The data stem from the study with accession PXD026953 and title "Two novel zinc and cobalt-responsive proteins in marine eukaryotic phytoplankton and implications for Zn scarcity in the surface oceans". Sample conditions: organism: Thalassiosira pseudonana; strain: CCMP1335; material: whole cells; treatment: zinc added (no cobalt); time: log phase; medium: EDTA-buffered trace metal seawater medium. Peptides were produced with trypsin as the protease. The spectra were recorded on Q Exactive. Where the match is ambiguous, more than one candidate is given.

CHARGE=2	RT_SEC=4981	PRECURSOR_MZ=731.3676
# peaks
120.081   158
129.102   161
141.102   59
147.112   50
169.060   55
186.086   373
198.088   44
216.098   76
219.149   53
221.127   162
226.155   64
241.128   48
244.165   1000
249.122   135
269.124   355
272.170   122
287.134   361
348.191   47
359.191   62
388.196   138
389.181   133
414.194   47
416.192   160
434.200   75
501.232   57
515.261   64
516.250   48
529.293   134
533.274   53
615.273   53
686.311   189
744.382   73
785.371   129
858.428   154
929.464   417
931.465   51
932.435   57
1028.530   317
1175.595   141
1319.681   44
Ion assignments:
ion	m/z
y1+ +K	147.112
y2+ +P	244.165
y3+ +D	359.191
y5+ +GL	529.293
y7+ +SQ	744.382
y8+ +N	858.428
y9+ +A	929.464
y10+ +V	1028.530
y11+ +F	1175.595
b2+ +AN	186.086
b3+ +T	287.134
b4+ +F	434.200
b5+ +V	533.274
y1-H2O+	129.102
y2-H2O+	226.155
b2-NH3+	169.060
b3-H2O+	269.124
b4-H2O+	416.192
b5-H2O+	515.261
b5-NH3+	516.250
NT-H2O internal	198.088
NT internal	216.098
TF-CO internal	221.127
TF internal	249.122
TFV internal	348.191
QGLD internal	414.194
Imm-F	120.081
Proposed peptide: ANTFVANSQGLDPK (confident)
Chemical formula: C63H100N18O22; Observed mass: 1460.721 Da